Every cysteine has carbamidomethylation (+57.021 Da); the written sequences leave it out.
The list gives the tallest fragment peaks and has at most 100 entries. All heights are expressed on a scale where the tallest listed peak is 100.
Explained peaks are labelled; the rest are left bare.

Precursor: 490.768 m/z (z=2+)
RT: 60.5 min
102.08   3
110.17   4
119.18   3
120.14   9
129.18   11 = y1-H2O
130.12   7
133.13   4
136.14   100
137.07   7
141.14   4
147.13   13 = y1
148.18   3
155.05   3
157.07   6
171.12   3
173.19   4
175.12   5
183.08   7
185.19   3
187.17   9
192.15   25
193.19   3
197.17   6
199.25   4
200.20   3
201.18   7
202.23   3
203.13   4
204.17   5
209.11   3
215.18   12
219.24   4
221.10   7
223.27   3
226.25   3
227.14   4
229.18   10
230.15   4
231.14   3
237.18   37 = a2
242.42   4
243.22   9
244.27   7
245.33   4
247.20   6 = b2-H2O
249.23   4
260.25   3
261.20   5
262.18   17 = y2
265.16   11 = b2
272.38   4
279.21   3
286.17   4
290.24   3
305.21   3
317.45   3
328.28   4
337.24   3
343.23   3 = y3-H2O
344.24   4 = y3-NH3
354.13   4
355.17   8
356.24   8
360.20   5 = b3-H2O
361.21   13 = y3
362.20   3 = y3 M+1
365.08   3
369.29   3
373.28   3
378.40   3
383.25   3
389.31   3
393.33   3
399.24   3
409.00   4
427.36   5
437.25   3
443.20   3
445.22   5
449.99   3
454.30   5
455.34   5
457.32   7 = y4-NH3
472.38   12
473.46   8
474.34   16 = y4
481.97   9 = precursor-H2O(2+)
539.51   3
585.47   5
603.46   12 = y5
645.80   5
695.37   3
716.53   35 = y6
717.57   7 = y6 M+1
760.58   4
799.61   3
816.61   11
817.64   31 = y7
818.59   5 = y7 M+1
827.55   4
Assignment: YTLELVDK
Conf.: 0.99
Close rivals: none found
PTMs: none
Molecular formula: C45H73N9O15
Calculated mass: 979.5226 Da
Share of listed intensity explained: 33%
Cleavages seen: 7 of 7
Protein: CHAD domain-containing protein (DR_2614, Q9RR82)
Neutral mass: 979.521 Da

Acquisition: Digest: trypsin. These are HCD spectra. MS2 resolution: low (0.5 m/z tolerance).